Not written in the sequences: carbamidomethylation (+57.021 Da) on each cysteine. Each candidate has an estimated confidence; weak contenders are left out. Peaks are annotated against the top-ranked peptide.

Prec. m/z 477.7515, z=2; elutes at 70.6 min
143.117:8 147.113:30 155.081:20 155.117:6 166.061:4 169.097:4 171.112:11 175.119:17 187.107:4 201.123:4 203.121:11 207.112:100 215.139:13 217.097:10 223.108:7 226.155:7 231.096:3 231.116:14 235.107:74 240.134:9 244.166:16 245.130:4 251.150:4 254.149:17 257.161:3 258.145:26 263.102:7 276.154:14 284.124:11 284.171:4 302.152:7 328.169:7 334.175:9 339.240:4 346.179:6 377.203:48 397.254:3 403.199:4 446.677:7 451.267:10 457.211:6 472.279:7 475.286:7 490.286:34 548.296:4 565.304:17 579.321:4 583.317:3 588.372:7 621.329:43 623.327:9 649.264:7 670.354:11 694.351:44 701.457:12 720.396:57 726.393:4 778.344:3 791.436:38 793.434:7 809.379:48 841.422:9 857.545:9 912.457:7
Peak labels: 147.113 (y1), 276.154 (y2), 377.203 (y3), 490.286 (y4), 621.329 (y5), 720.396 (y6), 791.436 (y7), 235.107 (b2), 334.175 (b3), 258.145 (y2-H2O), 472.279 (y4-H2O), 217.097 (b2-H2O), 207.112 (a2), 203.121 (internal-VM-CO), 215.139 (internal-LT), 231.096 (internal-TE), 231.116 (internal-VM), 245.130 (internal-ML), 302.152 (internal-AVM), 328.169 (internal-MLT-H2O), 346.179 (internal-MLT)
Proposed sequence: YAVMLTEK
Match confidence: confident, 99%
Runners-up: none in contention
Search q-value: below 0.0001
Stretches of unproven order: none
Looks chimeric with: IGSYPADFTPHPK, 3+, precursor 477.24. Ions: 171.112 (b2), 244.166 (y2), 579.321 (y5), 726.393 (y6), 841.422 (y7), 912.457 (y8)

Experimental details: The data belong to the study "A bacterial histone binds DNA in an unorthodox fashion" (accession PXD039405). Recorded for this sample: organism: Bdellovibrio bacteriovorus; material: cells; extract: whole cell extract; method: Q Exactive, HCD, 120 min gradient. Proteins were cut into peptides with trypsin. Fragmentation used: HCD.